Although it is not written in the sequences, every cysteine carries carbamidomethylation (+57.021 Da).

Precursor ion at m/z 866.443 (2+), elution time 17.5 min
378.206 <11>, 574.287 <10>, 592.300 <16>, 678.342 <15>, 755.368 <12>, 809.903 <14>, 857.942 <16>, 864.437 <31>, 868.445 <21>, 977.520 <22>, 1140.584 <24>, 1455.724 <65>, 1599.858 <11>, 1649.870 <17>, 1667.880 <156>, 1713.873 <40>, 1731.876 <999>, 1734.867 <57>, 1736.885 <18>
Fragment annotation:
378.206 b3
574.287 b5-H2O
592.300 b5
755.368 b6
809.903 y14^2+
864.437 y8
868.445 b7
977.520 y9
1140.584 y10
1455.724 y13
1731.876 prec
Potential peptides:
* LYTVDYLSNM[Oxidation]VGGRK | probable
Modified residues: oxidation on M10
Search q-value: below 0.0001
Source protein: Bleomycin hydrolase (Blmh, Q8R016)
Residues: 283-297
Observed mass: 1730.871 Da
Stretches of unproven order: V4-D5, S8-K15

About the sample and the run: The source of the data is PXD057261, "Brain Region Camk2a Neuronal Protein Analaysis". Organism: Mus musculus. Recorded for this sample: extract: BONCAT-labelled protein enrichment (DBCO beads). Proteins were digested with trypsin. Data acquired on timsTOF Pro.